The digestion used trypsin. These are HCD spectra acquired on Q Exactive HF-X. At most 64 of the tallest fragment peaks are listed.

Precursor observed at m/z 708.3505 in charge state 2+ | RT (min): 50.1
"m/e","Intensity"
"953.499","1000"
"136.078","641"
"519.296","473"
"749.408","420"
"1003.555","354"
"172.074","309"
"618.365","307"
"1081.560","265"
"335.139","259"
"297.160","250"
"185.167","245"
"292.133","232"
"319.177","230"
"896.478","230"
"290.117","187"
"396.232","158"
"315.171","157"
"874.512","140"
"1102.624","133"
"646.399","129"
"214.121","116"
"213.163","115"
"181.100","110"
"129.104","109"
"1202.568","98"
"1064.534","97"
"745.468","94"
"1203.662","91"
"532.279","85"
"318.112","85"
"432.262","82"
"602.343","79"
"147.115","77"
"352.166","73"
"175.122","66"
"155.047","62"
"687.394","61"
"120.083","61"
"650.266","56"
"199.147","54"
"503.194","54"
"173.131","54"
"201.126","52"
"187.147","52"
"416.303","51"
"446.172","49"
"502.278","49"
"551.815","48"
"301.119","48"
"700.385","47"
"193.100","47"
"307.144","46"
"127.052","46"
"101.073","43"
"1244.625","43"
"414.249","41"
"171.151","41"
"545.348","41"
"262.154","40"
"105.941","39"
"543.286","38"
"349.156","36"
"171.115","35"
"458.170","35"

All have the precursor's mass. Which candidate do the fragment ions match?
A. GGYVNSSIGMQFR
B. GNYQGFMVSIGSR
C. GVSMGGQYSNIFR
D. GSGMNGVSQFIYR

It is B, GNYQGFMVSIGSR.

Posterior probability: 99%
Assigned peaks: y1 (175.122) | y2 (262.154) | y3 (319.177) | y4 (432.262) | y5 (519.296) | y6 (618.365) | y7 (749.408) | y8 (896.478) | y9 (953.499) | y10 (1081.560) | y11 (1244.625) | b2 (172.074) | b3 (335.139) | y4-H2O (414.249) | y10-NH3 (1064.534) | y10-H2O^2 (532.279) | b2-NH3 (155.047) | b3-NH3 (318.112) | b4-NH3 (446.172) | b5-NH3 (503.194) | b6-NH3 (650.266) | a3 (307.144) | internal-IG (171.115) | internal-SI-CO (173.131) | internal-SI (201.126) | internal-YQ (292.133) | internal-YQG (349.156) | imm(Q) (101.073) | imm(F) (120.083) | imm(Y) (136.078)